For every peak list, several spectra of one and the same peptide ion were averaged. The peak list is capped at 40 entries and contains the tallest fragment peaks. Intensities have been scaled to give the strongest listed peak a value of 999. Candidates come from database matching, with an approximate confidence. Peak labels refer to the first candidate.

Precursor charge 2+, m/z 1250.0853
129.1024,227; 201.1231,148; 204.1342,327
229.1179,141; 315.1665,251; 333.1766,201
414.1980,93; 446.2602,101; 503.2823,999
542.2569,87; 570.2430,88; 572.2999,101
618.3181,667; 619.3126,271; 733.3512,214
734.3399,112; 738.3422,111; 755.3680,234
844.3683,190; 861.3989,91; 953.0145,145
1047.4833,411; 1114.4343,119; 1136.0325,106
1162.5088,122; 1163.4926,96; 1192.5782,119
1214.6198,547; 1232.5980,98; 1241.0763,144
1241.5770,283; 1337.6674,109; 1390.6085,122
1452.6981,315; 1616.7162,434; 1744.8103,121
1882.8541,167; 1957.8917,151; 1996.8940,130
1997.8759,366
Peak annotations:
204.1342,y2
333.1766,y3
446.2602,y4
503.2823,y5
618.3181,y6
861.3989,y8
1047.4833,y9
1162.5088,y10
1390.6085,y12
1616.7162,y14
1744.8103,y15
1957.8917,y18
1136.0325,y21^2+
1192.5782,y22^2+
229.1179,b2
414.1980,b4
542.2569,b5
755.3680,b8
1337.6674,b13
1452.6981,b14
1996.8940,b18
129.1024,y1-H2O
315.1665,y3-H2O
844.3683,y8-NH3
738.3422,b8-NH3
201.1231,a2
1241.0763,prec-H2O^2+
1241.5770,prec-NH3^2+
570.2430,int(PEEVD)
619.3126,y6 M+1
1163.4926,y10 M+1
Candidate: DLGQQGGVKPEEVDWQDN(deam)GLEGK
Confidence: 0.99
Close rivals: none close
Modified residues: deamidation on N18; Chemical formula: C106H163N29O41; Explained intensity: 79%; Backbone bonds with an ion: 15 of 22; Organism: Escherichia coli

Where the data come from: Organism of origin: Escherichia coli. Dissociation method: HCD.